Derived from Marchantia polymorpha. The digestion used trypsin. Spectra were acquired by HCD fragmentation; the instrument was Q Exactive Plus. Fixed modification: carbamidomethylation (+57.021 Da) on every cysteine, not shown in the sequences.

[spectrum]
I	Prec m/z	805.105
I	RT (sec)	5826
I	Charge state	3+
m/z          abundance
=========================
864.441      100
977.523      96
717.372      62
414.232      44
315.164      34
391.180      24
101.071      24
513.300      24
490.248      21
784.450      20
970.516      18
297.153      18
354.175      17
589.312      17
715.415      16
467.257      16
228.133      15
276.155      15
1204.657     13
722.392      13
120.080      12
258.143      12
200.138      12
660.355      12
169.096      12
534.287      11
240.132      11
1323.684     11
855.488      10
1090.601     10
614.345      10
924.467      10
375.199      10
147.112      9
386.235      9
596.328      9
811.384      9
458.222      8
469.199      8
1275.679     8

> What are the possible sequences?
VSQVVTGLADPAANIIFGAVVDEK
Confidence in the match: near certain

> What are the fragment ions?
101.07 -> imm Q | 120.08 -> imm F | 147.11 -> y1 | 169.10 -> b2-H2O | 200.14 -> QV-CO internal | 228.13 -> QV internal | 240.13 -> PAA internal | 258.14 -> y2-H2O | 276.16 -> y2 | 297.15 -> b3-H2O | 315.16 -> b3 | 354.18 -> PAAN internal | 375.20 -> FGAV internal | 386.24 -> a4 | 391.18 -> y3 | 414.23 -> b4 | 467.26 -> PAANI internal | 490.25 -> y4 | 513.30 -> b5 | 589.31 -> y5 | 614.35 -> b6 | 660.36 -> y6 | 717.37 -> y7 | 722.39 -> y14^2 | 784.45 -> b8 | 855.49 -> b9 | 864.44 -> y8 | 970.52 -> b10 | 977.52 -> y9 | 1090.60 -> y10 | 1204.66 -> y11 | 1275.68 -> y12 | 1323.68 -> b14

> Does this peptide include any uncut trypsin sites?
There are none.

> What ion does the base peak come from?
The peak at m/z 864.441 comes from y8, that is, the last 8 residues (FGAVVDEK), charge 1+.

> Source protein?
Uncharacterized protein (AXG93_1913s1900, A0A176WIQ3), residues 501 to 524; number of other genes with the same peptide: 1.